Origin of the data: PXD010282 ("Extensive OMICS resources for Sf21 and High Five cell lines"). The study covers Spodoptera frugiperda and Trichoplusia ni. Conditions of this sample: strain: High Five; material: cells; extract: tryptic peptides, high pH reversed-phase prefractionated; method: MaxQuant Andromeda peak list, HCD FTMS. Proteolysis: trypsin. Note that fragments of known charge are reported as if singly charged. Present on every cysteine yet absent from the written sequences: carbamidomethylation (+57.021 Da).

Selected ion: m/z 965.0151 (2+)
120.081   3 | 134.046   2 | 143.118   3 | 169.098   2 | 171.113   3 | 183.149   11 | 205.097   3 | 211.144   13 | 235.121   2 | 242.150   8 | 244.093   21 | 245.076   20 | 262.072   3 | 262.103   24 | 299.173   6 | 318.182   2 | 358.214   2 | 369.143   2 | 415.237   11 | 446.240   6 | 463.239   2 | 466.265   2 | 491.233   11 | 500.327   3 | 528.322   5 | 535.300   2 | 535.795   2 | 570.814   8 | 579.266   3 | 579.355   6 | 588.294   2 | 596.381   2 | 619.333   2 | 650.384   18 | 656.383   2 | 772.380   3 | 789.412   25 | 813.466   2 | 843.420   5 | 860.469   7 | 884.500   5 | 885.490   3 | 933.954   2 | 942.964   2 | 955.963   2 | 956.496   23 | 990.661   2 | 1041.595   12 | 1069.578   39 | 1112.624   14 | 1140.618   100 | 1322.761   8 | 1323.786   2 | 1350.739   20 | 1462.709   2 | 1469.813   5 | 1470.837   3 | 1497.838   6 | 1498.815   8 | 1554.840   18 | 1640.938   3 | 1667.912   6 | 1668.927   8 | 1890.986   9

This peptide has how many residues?
Its length is 19 residues.

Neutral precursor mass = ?
It comes to 1928.016 Da, via (m/z − 1.00728) × 2.

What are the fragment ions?
1140.618 [b12+]; 1069.578 [b11+]; 789.412 [y7+]; 262.103 [y2+]; 956.496 [b10+]; 244.093 [y2-H2O+]; 1350.739 [b14+]; 245.076 [y2-NH3+]; 1554.840 [b16+]; 1112.624 [a12+]; 211.144 [internal PL]; 183.149 [internal PL-CO]; 491.233 [b5+]; 415.237 [internal PLFG]; 1668.927 [b17+ M+1]; 570.814 [b12++]; 1322.761 [a14+]; 242.150 [internal LQ]; 446.240 [internal FGLQ]; 1497.838 [b15+]; 1667.912 [b17+]; 299.173 [internal GLQ]; 843.420 [b9+]; 579.266 [y5+]; 120.081 [imm(F)]; 171.113 [internal GL]; 143.118 [internal GL-CO]; 205.097 [internal FG]; 772.380 [y7-NH3+]; 318.182 [internal LFG]; 358.214 [internal PLF]; 588.294 [b6+]; 169.098 [internal AP]; 134.046 [y1+]; 463.239 [a5+]; 619.333 [b13++]; 466.265 [internal PPGTL]; 535.300 [b11++]

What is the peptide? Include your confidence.
AGQPHPPGTLIAPLFGLQD
Confidence in the match: 0.99

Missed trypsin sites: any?
None were missed.

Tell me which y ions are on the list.
y1, y2, y5 and y7.

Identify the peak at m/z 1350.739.
The peak at m/z 1350.739 comes from b14+, that is, the first 14 residues (AGQPHPPGTLIAPL), charge 1+.

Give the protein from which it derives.
Nonsense-mediated mRNA decay factor SMG8 (LOC113493428, A0A7E5VFZ6, Trichoplusia ni), residues 813 to 831.